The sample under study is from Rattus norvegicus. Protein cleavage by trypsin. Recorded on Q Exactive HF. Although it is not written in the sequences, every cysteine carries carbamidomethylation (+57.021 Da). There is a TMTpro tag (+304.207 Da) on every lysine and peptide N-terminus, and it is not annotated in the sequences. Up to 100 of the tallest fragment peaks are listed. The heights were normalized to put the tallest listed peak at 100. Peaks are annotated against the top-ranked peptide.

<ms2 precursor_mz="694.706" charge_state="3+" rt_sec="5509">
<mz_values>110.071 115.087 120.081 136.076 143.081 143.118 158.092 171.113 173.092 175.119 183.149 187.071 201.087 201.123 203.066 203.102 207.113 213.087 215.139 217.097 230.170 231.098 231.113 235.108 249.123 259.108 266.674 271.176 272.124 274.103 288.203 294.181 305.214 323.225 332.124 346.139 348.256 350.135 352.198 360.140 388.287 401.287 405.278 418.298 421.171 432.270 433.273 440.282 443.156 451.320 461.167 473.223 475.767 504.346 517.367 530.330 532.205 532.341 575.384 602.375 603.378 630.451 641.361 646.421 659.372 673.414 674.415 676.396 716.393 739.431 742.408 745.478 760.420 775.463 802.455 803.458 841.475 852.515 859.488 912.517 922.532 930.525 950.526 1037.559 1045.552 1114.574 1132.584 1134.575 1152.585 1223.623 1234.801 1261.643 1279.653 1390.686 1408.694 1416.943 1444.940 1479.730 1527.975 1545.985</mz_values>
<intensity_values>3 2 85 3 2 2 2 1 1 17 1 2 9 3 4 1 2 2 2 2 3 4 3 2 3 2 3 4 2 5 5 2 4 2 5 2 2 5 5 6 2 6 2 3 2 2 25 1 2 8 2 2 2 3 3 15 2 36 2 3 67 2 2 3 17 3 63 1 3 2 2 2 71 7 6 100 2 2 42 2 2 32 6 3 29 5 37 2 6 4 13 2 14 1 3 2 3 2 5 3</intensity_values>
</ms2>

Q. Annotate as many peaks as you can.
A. y(1) +R (175.12), y(2) +L (288.20), y(3) +I (401.29), y(4) +E (530.33), y(5) +E (659.37), y(6) +T (760.42), y(7) +V (859.49), y(8) +A (930.53), y(9) +D (1045.55), y(10) +S (1132.58), y(11) +F (1279.65), y(12) +E (1408.69), y(13) +A (1479.73), b(1) +Q (433.27), b(2) +V (532.34), b(3) +A (603.38), b(4) +A (674.42), b(5) +E (803.46), b(6) +F (950.53), b(7) +S (1037.56), b(8) +D (1152.59), b(9) +A (1223.62), y(1)-NH3 (158.09), y(2)-NH3 (271.18), y(5)-H2O (641.36), y(6)-H2O (742.41), y(7)-H2O (841.48), y(8)-H2O (912.52), y(10)-H2O (1114.57), y(11)-H2O (1261.64), y(12)-H2O (1390.69), b(8)-H2O (1134.58), a(1) (405.28), a(2) (504.35), a(3) (575.38), a(4) (646.42), a(5) (775.46), a(6) (922.53), internal-AA-CO (115.09), internal-AA (143.08), internal-VA-CO (143.12), internal-VA (171.11), internal-AE-CO (173.09), internal-DA (187.07), internal-AE (201.09), internal-VT (201.12), internal-SD (203.07), internal-TE-CO (203.10), internal-FS-CO (207.11), internal-TE-H2O (213.09), internal-FS-H2O (217.10), internal-TE (231.10), internal-FS (235.11), internal-AAE (272.12), internal-SDA (274.10), internal-FSD-H2O (332.12), internal-FSD (350.14), internal-TEE (360.14), internal-FSDA (421.17), internal-TEEI (473.22), F immonium (120.08), intact tag (305.21)

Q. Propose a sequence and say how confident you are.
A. QVAAEFSDAVTEEILR [99%]